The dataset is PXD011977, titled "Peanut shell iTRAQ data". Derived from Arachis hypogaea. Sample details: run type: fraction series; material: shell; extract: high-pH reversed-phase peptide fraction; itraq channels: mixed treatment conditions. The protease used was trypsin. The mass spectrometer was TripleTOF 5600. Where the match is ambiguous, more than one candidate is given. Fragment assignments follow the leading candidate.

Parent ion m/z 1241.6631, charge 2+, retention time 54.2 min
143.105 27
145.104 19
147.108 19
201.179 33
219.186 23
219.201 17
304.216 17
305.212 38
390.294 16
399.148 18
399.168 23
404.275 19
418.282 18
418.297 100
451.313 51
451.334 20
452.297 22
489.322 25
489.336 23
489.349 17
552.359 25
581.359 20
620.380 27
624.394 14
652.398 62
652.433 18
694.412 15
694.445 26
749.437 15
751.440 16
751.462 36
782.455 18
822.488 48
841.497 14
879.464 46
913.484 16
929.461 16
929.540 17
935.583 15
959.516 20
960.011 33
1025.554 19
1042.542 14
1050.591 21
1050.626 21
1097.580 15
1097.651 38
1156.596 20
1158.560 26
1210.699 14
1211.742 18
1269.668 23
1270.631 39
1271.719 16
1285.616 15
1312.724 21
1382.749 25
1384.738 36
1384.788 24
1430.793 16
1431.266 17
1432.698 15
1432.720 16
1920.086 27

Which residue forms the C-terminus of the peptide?
Residue: lysine (K).

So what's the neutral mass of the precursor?
The neutral mass is 2481.312 Da, from (m/z − 1.00728) × 2.

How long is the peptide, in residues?
Residue count: 16.

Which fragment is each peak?
451.313 (y1 +K(itraq8)); 552.359 (y2 +T); 782.455 (y4 +ET); 913.484 (y5 +M); 1042.542 (y6 +E); 1285.616 (y8 +DQ); 1432.698 (y9 +F); 418.297 (b1 +(itraq8)-L); 489.336 (b2 +A); 652.398 (b3 +Y); 751.462 (b4 +V); 822.488 (b5 +A); 935.583 (b6 +L); 1050.626 (b7 +D); 1312.724 (b9 +FD); 390.294 (a1); 624.394 (a3); 305.212 (tag ion)

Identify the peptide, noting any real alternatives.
{"(itraq8)-LAYVALDFDQEMETTK(itraq8)": 0.99}